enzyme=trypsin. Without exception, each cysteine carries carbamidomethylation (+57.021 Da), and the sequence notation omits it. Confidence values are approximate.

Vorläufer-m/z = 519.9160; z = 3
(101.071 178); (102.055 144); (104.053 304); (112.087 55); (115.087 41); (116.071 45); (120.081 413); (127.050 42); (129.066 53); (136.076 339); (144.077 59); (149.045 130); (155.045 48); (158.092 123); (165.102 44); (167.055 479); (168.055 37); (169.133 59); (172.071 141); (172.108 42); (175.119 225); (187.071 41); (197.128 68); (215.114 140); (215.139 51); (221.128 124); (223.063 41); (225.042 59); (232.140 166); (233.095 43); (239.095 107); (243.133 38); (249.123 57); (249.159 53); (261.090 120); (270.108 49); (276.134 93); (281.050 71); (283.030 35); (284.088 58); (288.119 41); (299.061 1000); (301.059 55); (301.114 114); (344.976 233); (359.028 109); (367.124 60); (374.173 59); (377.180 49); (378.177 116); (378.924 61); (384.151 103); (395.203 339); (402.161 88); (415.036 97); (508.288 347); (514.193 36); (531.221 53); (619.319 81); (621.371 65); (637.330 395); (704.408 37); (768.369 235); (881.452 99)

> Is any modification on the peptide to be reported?
No modifications to list.

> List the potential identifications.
{"NGETFQLMELYGR": 0.99}

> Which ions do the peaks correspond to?
175.119  y1+
232.140  y2+
395.203  y3+
508.288  y4+
637.330  y5+
768.369  y6+
881.452  y7+
172.071  b2+
301.114  b3+
402.161  b4+
158.092  y1-NH3+
215.114  y2-NH3+
378.177  y3-NH3+
619.319  y5-H2O+
155.045  b2-NH3+
284.088  b3-NH3+
384.151  b4-H2O+
531.221  b5-H2O+
144.077  a2+
187.071  internal-GE
215.139  internal-EL-CO
221.128  internal-TF-CO
233.095  internal-ME-CO
243.133  internal-EL
249.123  internal-TF
261.090  internal-ME
270.108  internal-GET-H2O
276.134  internal-FQ
288.119  internal-GET
374.173  internal-LME
377.180  internal-TFQ
101.071  imm Q
102.055  imm E
104.053  imm M
112.087  imm R-NH3
120.081  imm F
136.076  imm Y

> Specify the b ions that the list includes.
b2, b3 and b4.